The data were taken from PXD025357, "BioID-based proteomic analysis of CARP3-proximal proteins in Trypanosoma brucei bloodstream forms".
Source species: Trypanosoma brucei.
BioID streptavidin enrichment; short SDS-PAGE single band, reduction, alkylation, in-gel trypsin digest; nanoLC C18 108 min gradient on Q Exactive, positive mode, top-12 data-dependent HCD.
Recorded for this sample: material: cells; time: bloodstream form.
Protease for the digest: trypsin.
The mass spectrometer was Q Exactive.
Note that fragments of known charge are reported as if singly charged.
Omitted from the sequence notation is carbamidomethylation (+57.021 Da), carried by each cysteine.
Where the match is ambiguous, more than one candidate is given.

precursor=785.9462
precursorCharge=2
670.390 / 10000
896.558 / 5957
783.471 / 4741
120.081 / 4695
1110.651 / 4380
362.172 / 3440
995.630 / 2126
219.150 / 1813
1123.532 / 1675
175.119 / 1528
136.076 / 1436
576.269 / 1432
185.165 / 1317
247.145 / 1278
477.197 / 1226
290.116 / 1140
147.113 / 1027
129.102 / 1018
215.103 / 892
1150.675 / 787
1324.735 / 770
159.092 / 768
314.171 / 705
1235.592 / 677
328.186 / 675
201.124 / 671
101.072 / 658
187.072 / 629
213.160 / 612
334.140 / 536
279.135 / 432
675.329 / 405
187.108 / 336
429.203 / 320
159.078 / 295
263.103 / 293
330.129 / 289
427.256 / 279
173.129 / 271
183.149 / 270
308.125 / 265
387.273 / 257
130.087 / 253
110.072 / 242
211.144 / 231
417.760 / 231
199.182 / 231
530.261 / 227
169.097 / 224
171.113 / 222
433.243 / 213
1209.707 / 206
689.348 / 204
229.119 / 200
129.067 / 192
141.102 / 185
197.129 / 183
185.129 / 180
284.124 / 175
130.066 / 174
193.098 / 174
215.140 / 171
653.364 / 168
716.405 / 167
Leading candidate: VFDVDVLLPGELVR (prob. 0.99)
Formula: C73H119N17O21
Theoretical neutral mass: 1569.8766 Da
Error: +0.8 ppm
Matched intensity: 77%
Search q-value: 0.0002
Peaks accounted for:
y6: 670.390
y8: 896.558
y7: 783.471
immonium F: 120.081
y10: 1110.651
b3: 362.172
y9: 995.630
a2: 219.150
y1: 175.119
b5: 576.269
VL-CO internal: 185.165
b2: 247.145
FDVD internal: 477.197
DV internal: 215.103
y12: 1324.735
VDV internal: 314.171
DVL internal: 328.186
GE internal: 187.072
VL internal: 213.160
b6: 675.329
DV-CO internal: 187.108
GE-CO internal: 159.078
FD internal: 263.103
DVD internal: 330.129
VDVL internal: 427.256
LP-CO internal: 183.149
y3: 387.273
LP internal: 211.144
y11: 1209.707
PGE internal: 284.124
y6-NH3: 653.364